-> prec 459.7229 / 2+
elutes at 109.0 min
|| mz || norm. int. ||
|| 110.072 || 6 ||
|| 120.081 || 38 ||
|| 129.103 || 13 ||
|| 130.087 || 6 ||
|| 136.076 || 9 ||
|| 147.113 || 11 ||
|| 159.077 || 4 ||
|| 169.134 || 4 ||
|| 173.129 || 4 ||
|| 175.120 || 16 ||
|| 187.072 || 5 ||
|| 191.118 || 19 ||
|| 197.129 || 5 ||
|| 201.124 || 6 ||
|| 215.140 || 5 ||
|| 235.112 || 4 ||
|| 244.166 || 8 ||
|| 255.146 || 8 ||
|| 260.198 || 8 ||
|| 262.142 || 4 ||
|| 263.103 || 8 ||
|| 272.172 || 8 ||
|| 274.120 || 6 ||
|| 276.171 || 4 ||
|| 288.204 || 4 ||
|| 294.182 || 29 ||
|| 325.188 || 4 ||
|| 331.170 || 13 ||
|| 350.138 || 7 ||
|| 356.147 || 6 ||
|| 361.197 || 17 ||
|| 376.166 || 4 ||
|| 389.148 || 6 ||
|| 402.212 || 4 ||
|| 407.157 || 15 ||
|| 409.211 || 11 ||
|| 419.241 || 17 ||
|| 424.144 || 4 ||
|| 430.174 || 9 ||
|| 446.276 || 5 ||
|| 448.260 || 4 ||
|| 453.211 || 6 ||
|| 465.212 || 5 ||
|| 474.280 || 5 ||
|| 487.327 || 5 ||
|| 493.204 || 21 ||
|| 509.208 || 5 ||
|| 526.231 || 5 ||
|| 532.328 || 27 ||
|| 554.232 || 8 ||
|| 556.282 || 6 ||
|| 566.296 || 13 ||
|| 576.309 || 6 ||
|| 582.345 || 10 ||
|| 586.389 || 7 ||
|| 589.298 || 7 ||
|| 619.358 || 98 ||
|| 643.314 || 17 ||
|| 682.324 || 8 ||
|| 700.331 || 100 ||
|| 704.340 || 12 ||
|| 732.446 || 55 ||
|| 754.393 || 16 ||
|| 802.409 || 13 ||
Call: AFGSFDFK (prob. 99%)
Mods: none | Elemental formula: C45H59N9O12 | Error: +3.2 ppm | Bond coverage: 6 of 7 | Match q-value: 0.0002 | Neutral mass: 917.431 Da | Order not fixed by the main ion series: A1-F2
Annotated peaks:
mz,ion
120.081,imm(F)
129.103,y1-H2O
130.087,y1-NH3
147.113,y1
191.118,a2
276.171,y2-H2O
294.182,y2
350.138,internal SFD
407.157,internal GSFD
409.211,y3
556.282,y4
643.314,y5
682.324,y6-H2O
700.331,y6
Apparently also in the isolation window: GELSIFPR [z=2] - y1 175.120, b2 187.072, y2 272.172, y3 419.241, y4 532.328, y5 619.358, y6 732.446

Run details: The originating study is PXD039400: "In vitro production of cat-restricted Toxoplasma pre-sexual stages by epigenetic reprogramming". Species in the dataset: Homo sapiens and Toxoplasma gondii RH. Sample details: strain: RH AP2XII-1 mAID / AP2XI-2 mAID; material: infected human foreskin fibroblast cells; genotype: AP2XII-1 and AP2XI-2 conditional double knockdown (auxin-inducible degron); treatment: indole-3-acetic acid (AP2 depletion); time: 48 h; medium: DMEM with 10% fetal bovine serum. Peptides were produced with trypsin as the protease. Spectra from Q Exactive HF.